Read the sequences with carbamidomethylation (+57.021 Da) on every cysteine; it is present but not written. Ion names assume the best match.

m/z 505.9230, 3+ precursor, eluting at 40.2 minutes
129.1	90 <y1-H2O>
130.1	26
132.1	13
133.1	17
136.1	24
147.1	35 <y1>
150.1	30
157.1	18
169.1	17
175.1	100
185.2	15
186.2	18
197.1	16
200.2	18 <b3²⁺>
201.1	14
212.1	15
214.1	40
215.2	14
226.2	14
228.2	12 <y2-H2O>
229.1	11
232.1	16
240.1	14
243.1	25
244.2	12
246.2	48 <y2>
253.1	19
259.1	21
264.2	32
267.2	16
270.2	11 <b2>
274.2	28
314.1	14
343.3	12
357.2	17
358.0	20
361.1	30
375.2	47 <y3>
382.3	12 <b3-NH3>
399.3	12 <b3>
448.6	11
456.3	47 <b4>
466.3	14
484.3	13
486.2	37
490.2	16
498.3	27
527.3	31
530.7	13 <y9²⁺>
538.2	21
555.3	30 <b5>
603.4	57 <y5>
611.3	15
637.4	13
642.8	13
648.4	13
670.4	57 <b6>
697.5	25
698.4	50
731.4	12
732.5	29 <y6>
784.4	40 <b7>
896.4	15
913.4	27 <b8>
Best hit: LREGVDNEVEEVK 99%
PTMs: none
Monoisotopic mass: 1514.7577 Da
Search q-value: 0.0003
Protein match: peptidylprolyl isomerase (AB1Y20_015325, A0AB34K159)

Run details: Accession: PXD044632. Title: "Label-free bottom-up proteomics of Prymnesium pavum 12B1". The sample was taken from Prymnesium parvum. Digested with trypsin. The fragmentation method was HCD, and the measurements were made on Orbitrap Fusion. Fragment masses are of low resolution, good to about 0.5 m/z.